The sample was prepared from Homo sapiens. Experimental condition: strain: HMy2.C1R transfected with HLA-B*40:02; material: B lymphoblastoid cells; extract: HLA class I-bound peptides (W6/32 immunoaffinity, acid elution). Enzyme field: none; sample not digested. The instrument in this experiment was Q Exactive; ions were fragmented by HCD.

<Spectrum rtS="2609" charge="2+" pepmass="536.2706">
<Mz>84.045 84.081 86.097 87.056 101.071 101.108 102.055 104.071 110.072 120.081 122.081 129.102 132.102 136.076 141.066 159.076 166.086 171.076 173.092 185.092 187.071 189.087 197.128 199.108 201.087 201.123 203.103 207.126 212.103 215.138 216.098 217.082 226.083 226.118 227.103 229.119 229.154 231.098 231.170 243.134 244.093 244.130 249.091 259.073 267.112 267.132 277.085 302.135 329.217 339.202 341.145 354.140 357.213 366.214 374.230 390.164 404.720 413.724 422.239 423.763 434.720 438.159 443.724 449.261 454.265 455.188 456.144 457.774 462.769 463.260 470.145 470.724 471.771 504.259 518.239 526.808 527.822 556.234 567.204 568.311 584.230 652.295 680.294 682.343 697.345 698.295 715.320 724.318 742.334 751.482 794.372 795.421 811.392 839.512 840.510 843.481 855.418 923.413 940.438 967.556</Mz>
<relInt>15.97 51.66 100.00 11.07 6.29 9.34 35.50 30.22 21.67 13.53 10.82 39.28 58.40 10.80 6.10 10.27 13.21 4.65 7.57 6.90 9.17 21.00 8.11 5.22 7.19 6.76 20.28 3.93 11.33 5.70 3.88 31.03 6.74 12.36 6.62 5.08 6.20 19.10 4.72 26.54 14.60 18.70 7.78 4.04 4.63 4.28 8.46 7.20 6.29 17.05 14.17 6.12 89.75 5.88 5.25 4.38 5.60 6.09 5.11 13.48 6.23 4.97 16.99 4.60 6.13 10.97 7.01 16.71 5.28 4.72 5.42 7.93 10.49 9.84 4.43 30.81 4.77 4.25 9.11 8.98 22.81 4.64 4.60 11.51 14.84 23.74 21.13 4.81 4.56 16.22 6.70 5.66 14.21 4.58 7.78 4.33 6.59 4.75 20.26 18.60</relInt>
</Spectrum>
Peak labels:
- immonium E-H2O, 84.05
- immonium K-NH3, 84.08
- immonium L/I, 86.10
- immonium N, 87.06
- a1, 101.11
- immonium E, 102.06
- y1, 132.10
- b2-H2O, 226.12
- b2-NH3, 227.10
- y2-H2O, 243.13
- b2, 244.13
- a3, 329.22
- b3-H2O, 339.20
- int PNE, 341.15
- b3, 357.21
- b4, 454.27
- int PNEN, 455.19
- b8++, 470.72
- b5, 568.31
- int PNENE, 584.23
- b6, 697.35
- y6-NH3, 698.30
- y6, 715.32
- b7-NH3, 794.37
- b7, 811.39
- b8-NH3, 923.41
- b8, 940.44
Best hit: KDIPNENEL 99%
Chemical formula: C45H74N12O18 | Calculated monoisotopic mass: 1070.5244 Da | Bonds covered: 7 of 8 | Protein match: AP-2 complex subunit beta (AP2B1, P63010) | Residues: 842-850 | Organism: Homo sapiens | Neutral mass: 1070.527 Da